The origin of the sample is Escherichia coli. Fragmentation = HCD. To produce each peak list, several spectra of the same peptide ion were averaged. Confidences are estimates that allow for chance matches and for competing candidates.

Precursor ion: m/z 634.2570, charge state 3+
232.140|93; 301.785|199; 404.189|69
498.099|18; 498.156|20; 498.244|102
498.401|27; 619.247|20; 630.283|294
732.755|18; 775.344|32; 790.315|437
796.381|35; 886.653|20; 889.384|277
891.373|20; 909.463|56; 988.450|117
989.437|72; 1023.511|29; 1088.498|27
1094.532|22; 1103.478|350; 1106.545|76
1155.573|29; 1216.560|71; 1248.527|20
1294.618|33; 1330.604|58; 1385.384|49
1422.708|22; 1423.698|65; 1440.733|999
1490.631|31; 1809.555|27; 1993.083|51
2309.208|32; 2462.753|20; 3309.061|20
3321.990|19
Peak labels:
- y2 +GR, 232.140
- y4 +GD, 404.189
- y6 +PE, 630.283
- y7 +C[Carbamidomethyl], 790.315
- y8 +V, 889.384
- y9 +V, 988.450
- y10 +D, 1103.478
- y11 +I, 1216.560
- y12 +N, 1330.604
- y9 M+1, 989.437
Suggested sequence: GVS[Phospho]GSCNIDVVC[Carbamidomethyl]PEGDGR
Estimated confidence: uncertain
Could also be: GVSGS[Phospho]CNIDVVC[Carbamidomethyl]PEGDGR (uncertain)